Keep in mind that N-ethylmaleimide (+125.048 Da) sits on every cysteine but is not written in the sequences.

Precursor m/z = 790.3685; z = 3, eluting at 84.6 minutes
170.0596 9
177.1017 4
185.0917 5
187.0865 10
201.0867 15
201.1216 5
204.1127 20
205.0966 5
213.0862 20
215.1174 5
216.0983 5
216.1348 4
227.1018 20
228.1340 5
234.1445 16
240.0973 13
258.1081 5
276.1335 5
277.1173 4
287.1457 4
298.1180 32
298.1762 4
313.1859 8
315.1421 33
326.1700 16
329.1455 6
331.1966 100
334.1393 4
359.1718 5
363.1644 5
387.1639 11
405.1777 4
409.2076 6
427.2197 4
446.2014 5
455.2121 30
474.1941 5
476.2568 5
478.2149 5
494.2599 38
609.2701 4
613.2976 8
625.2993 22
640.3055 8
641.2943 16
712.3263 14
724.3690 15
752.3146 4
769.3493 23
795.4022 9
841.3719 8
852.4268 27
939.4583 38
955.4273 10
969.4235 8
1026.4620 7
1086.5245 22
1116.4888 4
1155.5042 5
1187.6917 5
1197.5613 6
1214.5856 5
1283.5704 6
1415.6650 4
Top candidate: WQPDIEWAEQFSGAVMYPSK (0.99)
PTMs: none
Share of listed intensity explained: 80%
Neutral mass: 2368.084 Da
Fragment assignments:
170.0596 9 ?
177.1017 4 ?
185.0917 5 int. PS
187.0865 10 ?
201.0867 15 int. AE
201.1216 5 ?
204.1127 20 ?
205.0966 5 ?
213.0862 20 int. PD
215.1174 5 ?
216.0983 5 int. SGA
216.1348 4 y2-H2O
227.1018 20 ?
228.1340 5 int. GAV
234.1445 16 y2
240.0973 13 int. EQ-H2O
258.1081 5 int. EQ
276.1335 5 int. QF
277.1173 4 ?
287.1457 4 a2
298.1180 32 b2-NH3
298.1762 4 ?
313.1859 8 y3-H2O
315.1421 33 b2
326.1700 16 int. PDI
329.1455 6 int. AEQ
331.1966 100 y3
334.1393 4 ?
359.1718 5 int. GAVM
363.1644 5 int. QFS
387.1639 11 int. EWA
405.1777 4 int. EQF
409.2076 6 ?
427.2197 4 ?
446.2014 5 ?
455.2121 30 int. PDIE
474.1941 5 ?
476.2568 5 ?
478.2149 5 ?
494.2599 38 y4
609.2701 4 ?
613.2976 8 ?
625.2993 22 y5
640.3055 8 b5
641.2943 16 int. PDIEW
712.3263 14 int. PDIEWA
724.3690 15 y6
752.3146 4 b6-NH3
769.3493 23 b6
795.4022 9 y7
841.3719 8 ?
852.4268 27 y8
939.4583 38 y9
955.4273 10 b7
969.4235 8 ?
1026.4620 7 b8
1086.5245 22 y10
1116.4888 4 ?
1155.5042 5 b9
1187.6917 5 ?
1197.5613 6 y11-NH3
1214.5856 5 y11
1283.5704 6 b10
1415.6650 4 ?

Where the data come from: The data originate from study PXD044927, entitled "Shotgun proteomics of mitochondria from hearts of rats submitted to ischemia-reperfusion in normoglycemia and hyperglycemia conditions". The sample derives from Rattus norvegicus. Experimental condition: material: cardiac mitochondria; treatment: ex vivo ischemia-reperfusion; medium: hyperglycemic Krebs-Henseleit buffer. For digestion, trypsin was used. Recorded on Q Exactive HF.